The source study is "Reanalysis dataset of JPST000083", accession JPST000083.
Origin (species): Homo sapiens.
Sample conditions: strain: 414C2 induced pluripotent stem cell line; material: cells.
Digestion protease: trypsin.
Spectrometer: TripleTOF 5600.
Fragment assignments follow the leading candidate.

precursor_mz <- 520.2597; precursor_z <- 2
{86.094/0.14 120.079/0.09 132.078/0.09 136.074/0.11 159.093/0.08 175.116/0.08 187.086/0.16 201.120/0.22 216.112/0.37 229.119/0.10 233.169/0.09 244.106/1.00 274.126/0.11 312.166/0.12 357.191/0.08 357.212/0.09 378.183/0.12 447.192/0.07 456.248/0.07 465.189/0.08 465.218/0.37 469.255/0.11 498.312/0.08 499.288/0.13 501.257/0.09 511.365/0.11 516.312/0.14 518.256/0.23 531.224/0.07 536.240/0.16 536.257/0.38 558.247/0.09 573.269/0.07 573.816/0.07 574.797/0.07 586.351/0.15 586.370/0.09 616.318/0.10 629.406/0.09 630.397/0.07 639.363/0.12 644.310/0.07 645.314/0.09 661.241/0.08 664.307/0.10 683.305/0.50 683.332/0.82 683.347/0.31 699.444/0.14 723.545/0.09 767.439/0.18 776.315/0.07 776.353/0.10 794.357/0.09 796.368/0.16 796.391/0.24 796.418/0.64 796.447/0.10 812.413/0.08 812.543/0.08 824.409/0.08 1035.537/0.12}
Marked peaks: 378.183 [y3+], 465.218 [y4+], 536.257 [y5+], 683.305 [y6+], 796.391 [y7+], 244.106 [b2+], 357.191 [b3+], 201.120 [y2-NH3+], 644.310 [b6-H2O+], 216.112 [a2+], 86.094 [Imm-L/I], 120.079 [Imm-F], 159.093 [Imm-W]
Ranking:
* GWLFASC(cam)AK (0.99)
Modifications: carbamidomethylation on C7
Molecular formula: C48H70N12O12S
Calculated monoisotopic mass: 1038.4957 Da
Matched intensity: 36%
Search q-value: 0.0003
Protein match: Transducin beta-like protein 3 (TBL3, Q12788)
Residues: 388-396
Protein's organism: Homo sapiens
Measured neutral mass: 1038.505 Da